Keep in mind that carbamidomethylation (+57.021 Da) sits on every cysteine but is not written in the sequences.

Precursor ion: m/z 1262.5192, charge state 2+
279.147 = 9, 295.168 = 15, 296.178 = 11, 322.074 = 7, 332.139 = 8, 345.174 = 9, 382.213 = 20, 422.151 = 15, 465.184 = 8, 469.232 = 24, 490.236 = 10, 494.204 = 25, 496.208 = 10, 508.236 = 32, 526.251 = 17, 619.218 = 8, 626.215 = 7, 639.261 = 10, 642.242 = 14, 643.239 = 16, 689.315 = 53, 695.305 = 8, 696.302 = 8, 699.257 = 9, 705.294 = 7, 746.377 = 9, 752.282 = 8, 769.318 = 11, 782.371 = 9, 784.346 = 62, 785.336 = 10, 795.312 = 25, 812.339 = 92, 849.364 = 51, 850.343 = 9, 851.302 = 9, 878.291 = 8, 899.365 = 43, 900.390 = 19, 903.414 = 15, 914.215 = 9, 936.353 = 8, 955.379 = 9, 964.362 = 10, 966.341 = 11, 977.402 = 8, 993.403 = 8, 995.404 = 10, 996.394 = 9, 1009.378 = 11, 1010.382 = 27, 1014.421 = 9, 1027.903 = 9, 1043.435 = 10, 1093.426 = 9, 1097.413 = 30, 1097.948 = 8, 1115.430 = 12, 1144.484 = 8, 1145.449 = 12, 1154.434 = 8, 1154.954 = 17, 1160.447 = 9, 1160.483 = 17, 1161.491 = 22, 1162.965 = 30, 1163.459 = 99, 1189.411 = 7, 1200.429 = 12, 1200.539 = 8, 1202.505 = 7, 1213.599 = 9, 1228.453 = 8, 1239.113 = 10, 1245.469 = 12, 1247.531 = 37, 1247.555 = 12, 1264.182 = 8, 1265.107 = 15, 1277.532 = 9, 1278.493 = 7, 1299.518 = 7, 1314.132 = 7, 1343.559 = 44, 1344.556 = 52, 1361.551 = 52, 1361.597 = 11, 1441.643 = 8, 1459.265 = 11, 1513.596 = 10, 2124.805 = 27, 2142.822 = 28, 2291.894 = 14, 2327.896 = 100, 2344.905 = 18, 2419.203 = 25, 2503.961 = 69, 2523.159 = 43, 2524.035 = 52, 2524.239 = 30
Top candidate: NFCYGGISNFSNPGCCYGSSLY [0.99]
Modified residues: only the fixed ones; Theoretical neutral mass: 2522.9930 Da; From protein: Keratin-associated protein 7-1 (Krtap7-1, Q9D3I6); Residues: 52-73; Specificity: one end was not made by the enzyme; Residues the ladder does not order: N1-C3, Y4-G5, N9-F10, P13-G14, L21-Y22
Peak identities:
y2 295.168
b3 422.151
y4 469.232
y5-H2O 508.236
y5 526.251
b5 642.242
y6 689.315
b6 699.257
a7 784.346
b7-NH3 795.312
b7 812.339
b8 899.365
b9-H2O 995.404
b9-NH3 996.394
y8 1009.378
y10-H2O 1145.449
b10 1160.483
b10 13C 1161.491
y10 1163.459
b11 1247.531
b12-H2O 1343.559
b12-NH3 1344.556
b12 1361.551
b19-H2O 2124.805
b19 2142.822

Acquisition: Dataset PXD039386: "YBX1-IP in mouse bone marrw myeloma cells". The sample was prepared from Mus musculus. The sample: material: bone marrow myeloma cells; treatment: immunoprecipitation with anti-YBX1 antibody; extract: YBX1 immunoprecipitate, in-gel trypsin digest. The digestion used trypsin. The measurements used Q Exactive HF as the mass spectrometer and CID for fragmentation.